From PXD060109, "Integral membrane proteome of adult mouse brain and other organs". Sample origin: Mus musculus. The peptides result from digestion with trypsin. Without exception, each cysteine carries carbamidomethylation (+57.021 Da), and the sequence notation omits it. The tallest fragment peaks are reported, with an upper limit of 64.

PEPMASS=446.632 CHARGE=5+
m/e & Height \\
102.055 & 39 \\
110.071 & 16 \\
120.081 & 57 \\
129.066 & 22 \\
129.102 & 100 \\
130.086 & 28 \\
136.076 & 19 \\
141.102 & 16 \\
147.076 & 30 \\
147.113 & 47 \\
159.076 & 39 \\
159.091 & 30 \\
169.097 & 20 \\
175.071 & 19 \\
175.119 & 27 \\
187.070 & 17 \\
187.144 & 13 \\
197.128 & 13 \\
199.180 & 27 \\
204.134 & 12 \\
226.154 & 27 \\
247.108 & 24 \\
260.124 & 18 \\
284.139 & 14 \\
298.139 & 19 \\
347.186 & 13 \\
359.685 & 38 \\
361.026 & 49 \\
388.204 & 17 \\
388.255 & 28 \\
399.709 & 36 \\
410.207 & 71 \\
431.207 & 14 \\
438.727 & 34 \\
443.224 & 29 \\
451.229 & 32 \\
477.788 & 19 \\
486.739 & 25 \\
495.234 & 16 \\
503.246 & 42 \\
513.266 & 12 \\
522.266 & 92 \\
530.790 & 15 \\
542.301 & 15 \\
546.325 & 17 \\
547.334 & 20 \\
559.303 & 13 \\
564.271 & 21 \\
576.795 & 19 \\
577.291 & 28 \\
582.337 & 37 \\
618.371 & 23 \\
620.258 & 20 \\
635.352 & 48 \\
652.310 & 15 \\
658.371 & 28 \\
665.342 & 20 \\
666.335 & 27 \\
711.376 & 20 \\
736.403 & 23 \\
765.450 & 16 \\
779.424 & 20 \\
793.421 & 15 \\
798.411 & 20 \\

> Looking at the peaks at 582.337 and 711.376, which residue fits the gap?
Taking the difference yields 129.039, in agreement with glutamate (E), residue mass 129.043.

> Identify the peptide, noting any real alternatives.
KPWFVKPAESSSSSEGHGALK
Reliability: 99%

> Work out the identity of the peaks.
147.113 y1 | 388.255 y4 | 582.337 y6 | 711.376 y7 | 798.411 y8 | 399.709 y8^2 | 443.224 y9^2 | 486.739 y10^2 | 226.154 b2 | 559.303 b4 | 658.371 b5 | 477.788 b8^2 | 542.301 b9^2 | 129.102 y1-H2O | 130.086 y1-NH3 | 347.186 y7-H2O^2 | 298.139 internal-PAE | 431.207 internal-PWF | 102.055 imm E | 110.071 imm H | 120.081 imm F | 159.091 imm W

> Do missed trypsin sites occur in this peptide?
Zero missed sites.

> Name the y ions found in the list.
y1, y4, y6, y7, y8, y9 and y10.

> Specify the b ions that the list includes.
b2, b4, b5, b8 and b9.

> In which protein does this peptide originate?
Integrin alpha-M (Itgam, P05555), residues 841 to 861; number of other genes with the same peptide: 7.